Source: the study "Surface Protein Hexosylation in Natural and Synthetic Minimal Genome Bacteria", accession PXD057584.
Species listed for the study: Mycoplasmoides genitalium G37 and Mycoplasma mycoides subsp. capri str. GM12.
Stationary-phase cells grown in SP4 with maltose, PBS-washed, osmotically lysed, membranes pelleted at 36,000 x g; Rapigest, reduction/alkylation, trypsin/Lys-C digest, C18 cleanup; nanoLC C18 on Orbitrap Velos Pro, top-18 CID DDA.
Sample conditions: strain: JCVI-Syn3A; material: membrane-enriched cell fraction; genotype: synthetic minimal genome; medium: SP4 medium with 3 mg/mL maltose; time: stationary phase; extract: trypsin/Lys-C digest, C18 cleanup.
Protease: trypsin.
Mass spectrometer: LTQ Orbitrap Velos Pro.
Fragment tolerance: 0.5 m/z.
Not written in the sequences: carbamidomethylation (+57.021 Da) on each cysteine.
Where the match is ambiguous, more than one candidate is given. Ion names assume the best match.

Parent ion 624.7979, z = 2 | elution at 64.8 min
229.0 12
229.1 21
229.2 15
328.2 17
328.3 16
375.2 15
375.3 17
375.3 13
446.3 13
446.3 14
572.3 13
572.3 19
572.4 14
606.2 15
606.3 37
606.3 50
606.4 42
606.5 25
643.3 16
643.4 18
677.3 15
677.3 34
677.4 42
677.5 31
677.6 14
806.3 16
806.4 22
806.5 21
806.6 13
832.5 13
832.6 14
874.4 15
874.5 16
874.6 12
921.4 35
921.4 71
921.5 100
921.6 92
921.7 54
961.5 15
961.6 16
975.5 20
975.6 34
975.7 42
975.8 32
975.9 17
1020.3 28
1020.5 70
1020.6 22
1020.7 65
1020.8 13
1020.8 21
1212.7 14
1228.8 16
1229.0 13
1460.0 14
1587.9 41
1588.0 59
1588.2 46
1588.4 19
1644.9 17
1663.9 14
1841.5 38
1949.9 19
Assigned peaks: 229.1 b2; 328.2 b3; 375.3 y3; 446.3 y4; 572.3 b5; 606.3 y5; 643.4 b6; 677.4 y6; 806.4 y7; 874.5 b8; 921.5 y8; 961.6 b9; 1020.5 y9
Assignment: DLVDEACASIR 0.99
PTMs: only the fixed ones | Molecular formula: C50H85N15O20S | Calculated mass: 1247.5816 Da | Precursor error: -0.3 ppm | Cleavages seen: 8 of 10 | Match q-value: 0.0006 | Precursor neutral mass: 1247.581 Da